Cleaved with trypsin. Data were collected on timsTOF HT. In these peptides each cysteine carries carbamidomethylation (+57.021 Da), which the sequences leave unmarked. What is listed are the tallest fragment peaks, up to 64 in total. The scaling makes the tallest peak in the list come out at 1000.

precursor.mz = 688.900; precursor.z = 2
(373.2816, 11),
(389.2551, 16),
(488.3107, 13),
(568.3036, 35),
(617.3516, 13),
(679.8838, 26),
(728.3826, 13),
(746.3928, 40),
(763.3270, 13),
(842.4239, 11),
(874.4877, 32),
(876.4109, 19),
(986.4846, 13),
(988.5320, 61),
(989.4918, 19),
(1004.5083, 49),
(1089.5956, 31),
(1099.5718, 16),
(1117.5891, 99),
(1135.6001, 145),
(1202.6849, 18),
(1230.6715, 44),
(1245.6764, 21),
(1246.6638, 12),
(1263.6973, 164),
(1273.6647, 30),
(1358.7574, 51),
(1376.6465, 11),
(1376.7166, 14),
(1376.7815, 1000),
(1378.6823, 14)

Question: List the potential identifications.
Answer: IKFNKEEDLIK [99%]

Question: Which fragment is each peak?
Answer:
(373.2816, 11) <y3+>,
(389.2551, 16) <b3+>,
(488.3107, 13) <y4+>,
(568.3036, 35) <y9++>,
(617.3516, 13) <y5+>,
(679.8838, 26) <parent-H2O++>,
(728.3826, 13) <y6-H2O+>,
(746.3928, 40) <y6+>,
(763.3270, 13) <none>,
(842.4239, 11) <none>,
(874.4877, 32) <y7+>,
(876.4109, 19) <none>,
(986.4846, 13) <none>,
(988.5320, 61) <y8+>,
(989.4918, 19) <none>,
(1004.5083, 49) <b8+>,
(1089.5956, 31) <a9+>,
(1099.5718, 16) <b9-H2O+>,
(1117.5891, 99) <b9+>,
(1135.6001, 145) <y9+>,
(1202.6849, 18) <a10+>,
(1230.6715, 44) <b10+>,
(1245.6764, 21) <y10-H2O+>,
(1246.6638, 12) <y10-NH3+>,
(1263.6973, 164) <y10+>,
(1273.6647, 30) <none>,
(1358.7574, 51) <none>,
(1376.6465, 11) <none>,
(1376.7166, 14) <none>,
(1376.7815, 1000) <parent+>,
(1378.6823, 14) <none>

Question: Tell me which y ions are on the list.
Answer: y3, y4, y5, y6, y7, y8, y9 and y10.

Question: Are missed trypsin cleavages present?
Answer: Yes; the enzyme missed 2, after K2 and K5.